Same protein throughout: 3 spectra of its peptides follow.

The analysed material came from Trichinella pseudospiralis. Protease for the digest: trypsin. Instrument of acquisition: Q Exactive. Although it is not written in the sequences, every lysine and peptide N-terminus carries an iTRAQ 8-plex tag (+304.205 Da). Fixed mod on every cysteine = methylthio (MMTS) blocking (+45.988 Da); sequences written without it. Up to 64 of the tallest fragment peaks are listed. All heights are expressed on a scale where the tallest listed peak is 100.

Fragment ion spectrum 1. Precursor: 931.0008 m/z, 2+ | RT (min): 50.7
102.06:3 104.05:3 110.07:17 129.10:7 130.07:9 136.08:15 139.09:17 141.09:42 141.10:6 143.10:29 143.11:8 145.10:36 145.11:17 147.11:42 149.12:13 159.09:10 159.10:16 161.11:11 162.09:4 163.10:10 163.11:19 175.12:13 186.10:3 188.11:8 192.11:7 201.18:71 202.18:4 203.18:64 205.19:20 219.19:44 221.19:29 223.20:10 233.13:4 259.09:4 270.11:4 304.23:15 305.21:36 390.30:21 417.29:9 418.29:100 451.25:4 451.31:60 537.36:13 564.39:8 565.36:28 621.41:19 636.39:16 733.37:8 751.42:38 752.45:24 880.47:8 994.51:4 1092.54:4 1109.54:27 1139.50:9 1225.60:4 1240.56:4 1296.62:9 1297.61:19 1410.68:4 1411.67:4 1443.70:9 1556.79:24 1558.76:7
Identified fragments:
ion	m/z
imm(E)	102.06
imm(M)	104.05
whole tag	305.21
a1	390.30
b1	418.29
y1	451.31
a2	537.36
y2	564.39
b2	565.36
y3	621.41
b3	636.39
b4	751.42
y4	752.45
b5	880.47
b6	994.51
y7-18	1092.54
b7	1109.54
y8	1225.60
b8	1240.56
y9	1296.62
b9	1297.61
b10	1410.68
b10 isotope	1411.67
y10	1443.70
Candidate: LFADENDMGLK
Chance of being right: 0.99

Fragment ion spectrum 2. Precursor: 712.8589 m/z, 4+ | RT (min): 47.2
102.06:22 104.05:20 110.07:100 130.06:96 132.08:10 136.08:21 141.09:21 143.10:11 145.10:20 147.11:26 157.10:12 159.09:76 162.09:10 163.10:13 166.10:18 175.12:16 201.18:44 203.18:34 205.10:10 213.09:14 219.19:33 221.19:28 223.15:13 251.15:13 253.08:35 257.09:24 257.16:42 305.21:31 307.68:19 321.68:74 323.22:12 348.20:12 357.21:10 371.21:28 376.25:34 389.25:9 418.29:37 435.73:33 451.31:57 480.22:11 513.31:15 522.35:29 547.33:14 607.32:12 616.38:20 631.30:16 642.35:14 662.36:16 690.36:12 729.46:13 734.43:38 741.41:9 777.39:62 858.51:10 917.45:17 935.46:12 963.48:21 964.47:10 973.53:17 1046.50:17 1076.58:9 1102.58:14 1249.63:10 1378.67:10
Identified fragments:
ion	m/z
imm(E)	102.06
imm(M)	104.05
imm(H)	110.07
imm(W)	159.09
whole tag	305.21
int. PLH	348.20
b1	418.29
y1	451.31
int. HIND	480.22
y2	522.35
b2	547.33
y8(2+)	607.32
b3	662.36
y4	734.43
b4	777.39
b6-18	1046.50
y7	1076.58
Candidate: LEDDWTMTEPLHINDPDAK
Chance of being right: 0.99

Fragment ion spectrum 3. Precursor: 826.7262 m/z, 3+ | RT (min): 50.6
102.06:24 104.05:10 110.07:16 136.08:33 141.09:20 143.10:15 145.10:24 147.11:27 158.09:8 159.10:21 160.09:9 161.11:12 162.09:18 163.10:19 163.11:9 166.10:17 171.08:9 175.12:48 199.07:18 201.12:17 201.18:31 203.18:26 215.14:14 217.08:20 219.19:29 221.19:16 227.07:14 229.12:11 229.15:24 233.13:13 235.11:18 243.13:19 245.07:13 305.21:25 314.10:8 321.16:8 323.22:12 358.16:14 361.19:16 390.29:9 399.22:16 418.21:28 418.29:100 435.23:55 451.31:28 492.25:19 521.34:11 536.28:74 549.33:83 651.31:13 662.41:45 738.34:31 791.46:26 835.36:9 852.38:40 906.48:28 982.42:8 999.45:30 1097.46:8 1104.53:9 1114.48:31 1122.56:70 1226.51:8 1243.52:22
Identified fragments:
ion	m/z
imm(E)	102.06
imm(M)	104.05
imm(Y)	136.08
y1-17	158.09
y1	175.12
int. DT-18	199.07
int. DL-28	201.12
int. LE-28	215.14
int. DT	217.08
int. ED-18	227.07
int. DL	229.12
int. LE	243.13
int. ED	245.07
y2-17	321.16
int. LED	358.16
y3-17	418.21
b1	418.29
y3	435.23
a2	521.34
y4	536.28
b2	549.33
y5	651.31
b3	662.41
y6	738.34
b4	791.46
y7-17	835.36
y7	852.38
b5	906.48
y8-17	982.42
y8	999.45
y9	1114.48
b7	1122.56
y10	1243.52
Candidate: LMLEDTDLEDFNSDTPYR
Chance of being right: 0.99

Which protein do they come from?
Calreticulin (CALR, A0A0V0Y9M3).

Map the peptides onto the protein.
LFADENDMGLK (102-112), LMLEDTDLEDFNSDTPYR (158-175), LEDDWTMTEPLHINDPDAK (242-260).

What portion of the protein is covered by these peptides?
They cover 48 of 454 residues (11%).